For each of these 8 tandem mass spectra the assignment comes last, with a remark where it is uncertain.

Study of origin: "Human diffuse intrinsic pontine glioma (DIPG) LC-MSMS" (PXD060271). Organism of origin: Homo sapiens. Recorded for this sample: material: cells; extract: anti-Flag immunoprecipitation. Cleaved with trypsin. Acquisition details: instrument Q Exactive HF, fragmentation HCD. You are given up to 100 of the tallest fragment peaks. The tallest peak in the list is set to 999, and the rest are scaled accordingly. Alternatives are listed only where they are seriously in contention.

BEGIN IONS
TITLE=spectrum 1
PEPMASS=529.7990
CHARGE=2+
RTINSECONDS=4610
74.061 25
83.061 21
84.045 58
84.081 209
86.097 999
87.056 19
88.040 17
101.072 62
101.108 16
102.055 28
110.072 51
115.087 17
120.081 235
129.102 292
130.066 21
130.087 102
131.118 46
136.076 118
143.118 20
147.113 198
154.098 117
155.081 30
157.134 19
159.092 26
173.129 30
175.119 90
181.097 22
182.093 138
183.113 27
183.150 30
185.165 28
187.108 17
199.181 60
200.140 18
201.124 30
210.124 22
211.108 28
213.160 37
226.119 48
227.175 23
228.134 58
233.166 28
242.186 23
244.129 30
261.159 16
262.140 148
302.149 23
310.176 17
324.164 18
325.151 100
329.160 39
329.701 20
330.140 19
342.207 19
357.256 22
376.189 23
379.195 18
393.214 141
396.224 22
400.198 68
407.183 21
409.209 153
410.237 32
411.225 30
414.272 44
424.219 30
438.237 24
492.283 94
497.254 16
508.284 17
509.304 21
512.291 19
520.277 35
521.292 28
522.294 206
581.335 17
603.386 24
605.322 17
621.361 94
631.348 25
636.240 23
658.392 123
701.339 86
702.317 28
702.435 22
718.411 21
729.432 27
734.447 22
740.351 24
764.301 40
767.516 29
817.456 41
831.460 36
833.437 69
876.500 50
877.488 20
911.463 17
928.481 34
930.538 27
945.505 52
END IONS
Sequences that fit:
  LNN(-nh3)LVLFDK: 0.75
Peak annotations: imm(K-NH3) 84.081 | imm(L/I) 86.097 | imm(N) 87.056 | imm(D) 88.040 | imm(K) 101.108 | imm(F) 120.081 | y1-H2O 129.102 | y1-NH3 130.087 | y1 147.113 | internal-LV-CO 185.165 | a2 200.140 | b2-H2O 210.124 | b2-NH3 211.108 | internal-LV 213.160 | b2 228.134 | internal-LF-CO 233.166 | y2-H2O 244.129 | internal-LF 261.159 | y2 262.140 | internal-N(-nh3)LV 310.176 | b3 325.151 | internal-LFD 376.189 | y3 409.209 | internal-NN(-nh3)LV 424.219 | b4 438.237 | b5-NH3 520.277 | y4 522.294 | y5 621.361 | y6 734.447 | y7 831.460 | y8-NH3 928.481 | y8 945.505

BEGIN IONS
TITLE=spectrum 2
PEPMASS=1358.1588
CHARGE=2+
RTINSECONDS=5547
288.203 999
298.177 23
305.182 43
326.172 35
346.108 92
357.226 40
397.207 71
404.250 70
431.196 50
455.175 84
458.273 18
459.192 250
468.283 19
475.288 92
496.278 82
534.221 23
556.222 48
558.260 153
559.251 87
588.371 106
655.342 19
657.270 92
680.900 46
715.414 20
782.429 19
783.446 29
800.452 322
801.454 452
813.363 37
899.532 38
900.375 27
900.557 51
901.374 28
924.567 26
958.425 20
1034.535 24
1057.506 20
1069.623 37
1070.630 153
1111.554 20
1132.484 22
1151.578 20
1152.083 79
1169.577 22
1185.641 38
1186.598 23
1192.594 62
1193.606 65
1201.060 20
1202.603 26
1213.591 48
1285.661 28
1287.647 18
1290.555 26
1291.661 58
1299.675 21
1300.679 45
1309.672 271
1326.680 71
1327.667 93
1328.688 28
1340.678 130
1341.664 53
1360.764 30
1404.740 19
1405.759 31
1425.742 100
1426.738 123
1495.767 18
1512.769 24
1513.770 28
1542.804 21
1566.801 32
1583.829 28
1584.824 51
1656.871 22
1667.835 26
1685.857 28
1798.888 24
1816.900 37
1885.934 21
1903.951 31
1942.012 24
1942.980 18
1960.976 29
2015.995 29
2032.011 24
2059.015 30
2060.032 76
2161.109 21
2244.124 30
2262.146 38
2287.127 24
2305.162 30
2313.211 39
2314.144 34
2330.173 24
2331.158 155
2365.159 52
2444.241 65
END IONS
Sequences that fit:
  LTTPTYGDLNHLVSATMSGVTTS(ph)LR: 0.85
Calculated monoisotopic mass: 2714.2986 Da
Mass error: +1.6 ppm
Peak annotations: y2 288.203 | b3-H2O 298.177 | y3-H3PO4 357.226 | y4-H3PO4 458.273 | b5-H2O 496.278 | internal-PTYGD 534.221 | y7-H3PO4 715.414 | y10-H3PO4 1034.535 | y22-H3PO4(2+) 1151.578 | y12-H3PO4 1192.594 | y12-H3PO4 iso1 1193.606 | b11 1213.591 | y13-H3PO4 1291.661 | b12 1326.680 | y14-H3PO4 1404.740 | b13 1425.742 | b13 iso1 1426.738 | b14-NH3 1495.767 | b14 1512.769 | b14 iso1 1513.770 | b15-NH3 1566.801 | b15 1583.829 | b15 iso1 1584.824 | b16-NH3 1667.835 | b17-NH3 1798.888 | b18-NH3 1885.934 | b20 2059.015 | b22-NH3 2244.124 | b23-H3PO4 2330.173

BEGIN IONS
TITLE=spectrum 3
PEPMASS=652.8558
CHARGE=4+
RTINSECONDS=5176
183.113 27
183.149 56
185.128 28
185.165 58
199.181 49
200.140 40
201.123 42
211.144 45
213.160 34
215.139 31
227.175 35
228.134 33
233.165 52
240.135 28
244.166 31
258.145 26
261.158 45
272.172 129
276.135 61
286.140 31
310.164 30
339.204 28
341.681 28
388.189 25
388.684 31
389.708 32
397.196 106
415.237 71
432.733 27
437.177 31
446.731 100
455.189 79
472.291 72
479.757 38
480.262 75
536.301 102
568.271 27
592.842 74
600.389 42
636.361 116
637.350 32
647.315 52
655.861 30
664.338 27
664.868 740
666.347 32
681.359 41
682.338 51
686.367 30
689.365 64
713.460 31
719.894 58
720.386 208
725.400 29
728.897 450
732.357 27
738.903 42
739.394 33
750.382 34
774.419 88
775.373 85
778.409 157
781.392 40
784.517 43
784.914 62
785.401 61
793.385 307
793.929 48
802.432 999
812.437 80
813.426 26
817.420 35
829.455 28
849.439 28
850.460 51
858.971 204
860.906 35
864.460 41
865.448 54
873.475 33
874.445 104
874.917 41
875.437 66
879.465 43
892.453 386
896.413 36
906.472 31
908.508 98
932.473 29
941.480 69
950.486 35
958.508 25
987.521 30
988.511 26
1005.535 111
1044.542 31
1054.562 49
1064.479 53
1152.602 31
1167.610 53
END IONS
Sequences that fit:
  LGEHNIEVLEGN(deam)EQFINAAKIIR: 0.40
  LGEHNIEVLEGNEQFIN(deam)AAKIIR: 0.30
  LGEHNIEVLEGNEQ(deam)FINAAKIIR: 0.05
Positional isomers that this scan does not fully resolve.
Peak annotations under the best match: internal-VL-CO 185.165 | internal-II-CO 199.181 | internal-AK 200.140 | internal-VL 213.160 | internal-II 227.175 | internal-NI 228.134 | internal-FI-CO 233.165 | internal-FI 261.158 | b5(2+) 276.135 | b7-H2O(2+) 388.189 | b7-NH3(2+) 388.684 | b7(2+) 397.196 | b8(2+) 446.731 | b6-NH3 647.315 | b6 664.338 | y13-H2O(2+) 728.897 | b7-H2O 775.373 | b7 793.385 | y14(2+) 802.432 | y21(3+) 813.426 | y15-NH3(2+) 850.460 | y15(2+) 858.971 | a8 864.460 | b8-H2O 874.445 | b8-NH3 875.437 | b8 892.453 | y16(2+) 908.508 | b9-H2O 987.521 | b9-NH3 988.511 | b9 1005.535 | b21-NH3(2+) 1152.602

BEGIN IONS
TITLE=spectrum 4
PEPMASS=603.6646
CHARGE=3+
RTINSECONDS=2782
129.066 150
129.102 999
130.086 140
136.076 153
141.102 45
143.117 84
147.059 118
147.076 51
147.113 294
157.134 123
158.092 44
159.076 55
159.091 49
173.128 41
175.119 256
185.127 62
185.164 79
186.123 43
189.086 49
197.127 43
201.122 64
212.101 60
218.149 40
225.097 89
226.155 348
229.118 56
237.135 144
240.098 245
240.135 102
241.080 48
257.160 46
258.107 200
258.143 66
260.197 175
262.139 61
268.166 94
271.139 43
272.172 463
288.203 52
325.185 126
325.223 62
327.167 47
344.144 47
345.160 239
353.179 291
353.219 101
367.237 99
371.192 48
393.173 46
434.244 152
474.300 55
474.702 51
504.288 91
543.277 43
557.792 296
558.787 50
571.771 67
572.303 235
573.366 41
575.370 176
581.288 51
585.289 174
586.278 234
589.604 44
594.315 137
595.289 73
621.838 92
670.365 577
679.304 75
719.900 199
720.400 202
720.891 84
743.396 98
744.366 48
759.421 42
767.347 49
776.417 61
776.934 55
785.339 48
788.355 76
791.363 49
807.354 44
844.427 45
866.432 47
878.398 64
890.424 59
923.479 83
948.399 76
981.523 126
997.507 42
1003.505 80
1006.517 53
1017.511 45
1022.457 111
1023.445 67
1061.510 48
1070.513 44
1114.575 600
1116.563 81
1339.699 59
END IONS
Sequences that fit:
  EQIVPKPEEE(cam)VAQKK: 0.60
  EQIVPKPE(cam)EEVAQKK: 0.15
  EQIVPKPEE(cam)EVAQKK: 0.15
Positional isomers that this scan does not fully resolve.
Peak annotations under the best match: y1-H2O 129.102 | y1-NH3 130.086 | y1 147.113 | b2-H2O 240.098 | b2-NH3 241.080 | b2 258.107 | internal-VPK 325.223 | b3-H2O 353.179 | b3 371.192 | y4 474.300 | y9(2+) 557.792 | y5 573.366 | internal-PKPEE 581.288 | y10(2+) 621.838 | y11(2+) 670.365 | y12(2+) 719.900 | y12(2+) iso1 720.400 | y6 759.421 | y8 1017.511 | y9 1114.575 | y11 1339.699

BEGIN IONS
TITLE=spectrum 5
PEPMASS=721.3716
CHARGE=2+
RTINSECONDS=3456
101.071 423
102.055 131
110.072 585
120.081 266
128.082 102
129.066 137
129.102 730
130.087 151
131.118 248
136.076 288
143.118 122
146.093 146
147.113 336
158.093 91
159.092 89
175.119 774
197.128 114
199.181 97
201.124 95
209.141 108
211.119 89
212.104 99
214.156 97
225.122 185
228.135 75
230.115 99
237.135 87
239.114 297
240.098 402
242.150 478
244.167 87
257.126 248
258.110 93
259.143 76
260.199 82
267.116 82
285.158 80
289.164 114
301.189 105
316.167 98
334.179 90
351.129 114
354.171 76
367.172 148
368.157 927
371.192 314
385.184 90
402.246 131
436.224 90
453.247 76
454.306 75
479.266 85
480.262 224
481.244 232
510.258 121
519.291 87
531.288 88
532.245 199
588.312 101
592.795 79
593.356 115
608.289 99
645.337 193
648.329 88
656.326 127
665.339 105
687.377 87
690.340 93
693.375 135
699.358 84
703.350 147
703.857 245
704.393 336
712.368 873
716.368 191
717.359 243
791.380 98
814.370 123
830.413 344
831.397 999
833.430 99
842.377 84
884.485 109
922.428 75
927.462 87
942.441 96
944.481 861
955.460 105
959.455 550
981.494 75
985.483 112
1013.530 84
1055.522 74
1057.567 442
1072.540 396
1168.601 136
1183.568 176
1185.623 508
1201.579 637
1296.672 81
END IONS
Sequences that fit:
  QQQLLNEE(cam)NLR: 0.40
  QQQLLNE(cam)ENLR: 0.35
Positional isomers that this scan does not fully resolve.
Peak annotations under the best match: a1 101.071 | imm(E) 102.055 | y1-NH3 158.093 | y1 175.119 | internal-QL-CO 214.156 | internal-LN 228.135 | b2-H2O 239.114 | b2-NH3 240.098 | internal-QL 242.150 | b2 257.126 | b3-H2O 367.172 | b3-NH3 368.157 | b3 385.184 | y3 402.246 | b4-H2O 480.262 | b4-NH3 481.244 | y4 588.312 | p-H2O(2+) 712.368 | y5 717.359 | y6-NH3 814.370 | y6 831.397 | y7-NH3 927.462 | y7 944.481 | y8 1057.567 | y9-NH3 1168.601 | y9 1185.623

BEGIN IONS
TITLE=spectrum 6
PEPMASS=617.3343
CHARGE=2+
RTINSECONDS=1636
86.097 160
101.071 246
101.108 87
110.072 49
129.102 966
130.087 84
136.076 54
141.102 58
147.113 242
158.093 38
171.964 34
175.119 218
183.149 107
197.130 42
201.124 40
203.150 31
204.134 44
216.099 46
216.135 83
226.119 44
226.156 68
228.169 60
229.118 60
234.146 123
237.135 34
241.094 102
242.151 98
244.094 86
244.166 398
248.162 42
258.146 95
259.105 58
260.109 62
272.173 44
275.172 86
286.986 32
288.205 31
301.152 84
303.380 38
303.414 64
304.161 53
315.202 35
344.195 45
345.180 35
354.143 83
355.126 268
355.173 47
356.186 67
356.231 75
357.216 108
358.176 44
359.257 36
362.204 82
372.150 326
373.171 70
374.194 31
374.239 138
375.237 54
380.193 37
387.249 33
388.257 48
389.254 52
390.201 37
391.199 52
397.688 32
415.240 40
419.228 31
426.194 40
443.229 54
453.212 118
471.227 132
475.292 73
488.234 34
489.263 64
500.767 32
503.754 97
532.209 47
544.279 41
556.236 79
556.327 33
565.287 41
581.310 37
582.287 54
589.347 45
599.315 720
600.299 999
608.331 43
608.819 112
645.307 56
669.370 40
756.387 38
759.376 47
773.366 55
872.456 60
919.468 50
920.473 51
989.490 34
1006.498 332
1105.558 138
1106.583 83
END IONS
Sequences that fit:
  KVSYSH(cam)IQSK: 0.90
Calculated monoisotopic mass: 1232.6513 Da
Mass error: +2.2 ppm
Peak annotations: imm(L/I) 86.097 | imm(Q) 101.071 | a1 101.108 | imm(H) 110.072 | y1-H2O 129.102 | y1-NH3 130.087 | imm(Y) 136.076 | y1 147.113 | y2-H2O 216.135 | b2 228.169 | y2 234.146 | b3 315.202 | y3-H2O 344.195 | y3-NH3 345.180 | y3 362.204 | b6(2+) 380.193 | y4 475.292 | b8(2+) 500.767 | y8(2+) 503.754 | b9(2+) 544.279 | b5 565.287 | p-H2O(2+) 608.331 | p-NH3(2+) 608.819 | y5 669.370 | y6 756.387 | b6 759.376 | b7 872.456 | y7 919.468 | y7 iso1 920.473 | y8 1006.498 | y9 1105.558

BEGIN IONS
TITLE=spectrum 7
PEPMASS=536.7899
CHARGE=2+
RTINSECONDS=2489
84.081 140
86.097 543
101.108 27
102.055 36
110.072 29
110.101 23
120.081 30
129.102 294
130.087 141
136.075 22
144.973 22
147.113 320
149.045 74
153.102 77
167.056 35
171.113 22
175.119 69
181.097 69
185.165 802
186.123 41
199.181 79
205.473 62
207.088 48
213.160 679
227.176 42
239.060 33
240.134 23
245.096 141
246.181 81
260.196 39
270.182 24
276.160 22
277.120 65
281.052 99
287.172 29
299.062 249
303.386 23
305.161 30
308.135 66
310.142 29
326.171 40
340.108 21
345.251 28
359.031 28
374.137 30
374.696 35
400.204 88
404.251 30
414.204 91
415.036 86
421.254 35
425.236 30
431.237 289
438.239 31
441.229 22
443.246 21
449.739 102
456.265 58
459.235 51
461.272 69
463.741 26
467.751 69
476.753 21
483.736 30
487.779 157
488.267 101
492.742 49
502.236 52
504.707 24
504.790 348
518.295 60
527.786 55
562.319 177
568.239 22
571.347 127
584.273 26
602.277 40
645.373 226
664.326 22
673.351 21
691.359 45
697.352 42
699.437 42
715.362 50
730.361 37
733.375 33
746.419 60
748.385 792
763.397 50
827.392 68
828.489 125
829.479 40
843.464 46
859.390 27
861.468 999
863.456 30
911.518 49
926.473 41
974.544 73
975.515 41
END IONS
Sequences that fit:
  PM(ox)EKPEVVK: 0.85
Calculated monoisotopic mass: 1071.5634 Da
Mass error: +1.7 ppm
Peak annotations: imm(K-NH3) 84.081 | imm(K) 101.108 | imm(E) 102.055 | y1-H2O 129.102 | y1-NH3 130.087 | y1 147.113 | b2-CH4SO 181.097 | b2 245.096 | y2 246.181 | b3-CH4SO 310.142 | y3 345.251 | b3 374.137 | b7(2+) 414.204 | b4-CH4SO 438.239 | y8-CH4SO(2+) 456.265 | b8(2+) 463.741 | y8(2+) 488.267 | b4 502.236 | p-CH4SO(2+) 504.790 | p-H2O(2+) 527.786 | y5 571.347 | y6 699.437 | b7-CH4SO 763.397 | b7 827.392 | y7 828.489 | y8-CH4SO 911.518 | b8 926.473 | y8 975.515

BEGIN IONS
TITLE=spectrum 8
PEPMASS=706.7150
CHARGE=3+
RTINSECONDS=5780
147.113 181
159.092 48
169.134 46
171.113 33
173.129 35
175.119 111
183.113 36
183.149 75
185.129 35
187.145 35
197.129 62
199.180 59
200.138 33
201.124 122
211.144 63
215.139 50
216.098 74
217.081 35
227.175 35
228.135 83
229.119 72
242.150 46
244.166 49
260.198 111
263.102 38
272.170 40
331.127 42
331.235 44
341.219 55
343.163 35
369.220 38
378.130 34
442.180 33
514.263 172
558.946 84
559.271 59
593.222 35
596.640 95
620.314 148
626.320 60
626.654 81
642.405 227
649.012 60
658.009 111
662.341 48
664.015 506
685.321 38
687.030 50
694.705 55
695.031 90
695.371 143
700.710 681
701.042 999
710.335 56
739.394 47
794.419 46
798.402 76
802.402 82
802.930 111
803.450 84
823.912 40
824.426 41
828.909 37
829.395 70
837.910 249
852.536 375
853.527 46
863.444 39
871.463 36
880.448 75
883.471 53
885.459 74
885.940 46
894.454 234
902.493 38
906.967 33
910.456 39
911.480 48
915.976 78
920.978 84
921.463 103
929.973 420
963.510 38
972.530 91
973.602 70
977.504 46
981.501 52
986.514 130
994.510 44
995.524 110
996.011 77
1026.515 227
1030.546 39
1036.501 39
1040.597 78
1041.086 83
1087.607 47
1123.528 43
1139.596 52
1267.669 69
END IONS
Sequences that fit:
  RLEDQLAGLQQELAALALK plus a calcium ion in place of two protons (+37.947 Da), site not determined: 0.90
Peak annotations: y1 147.113 | internal-GL 171.113 | internal-LA 185.129 | internal-QL 242.150 | y2 260.198 | y3 331.235 | b4 514.263 | p-H2O(3+) 700.710 | p-NH3(3+) 701.042 | b12(2+) 710.335 | y15-NH3(2+) 794.419 | b15-H2O(2+) 828.909 | b15-NH3(2+) 829.395 | b15(2+) 837.910 | b8 883.471 | b16-NH3(2+) 885.940 | b16(2+) 894.454 | y17-H2O(2+) 915.976 | b17-NH3(2+) 921.463 | b17(2+) 929.973 | y9-NH3 977.504 | b18(2+) 986.514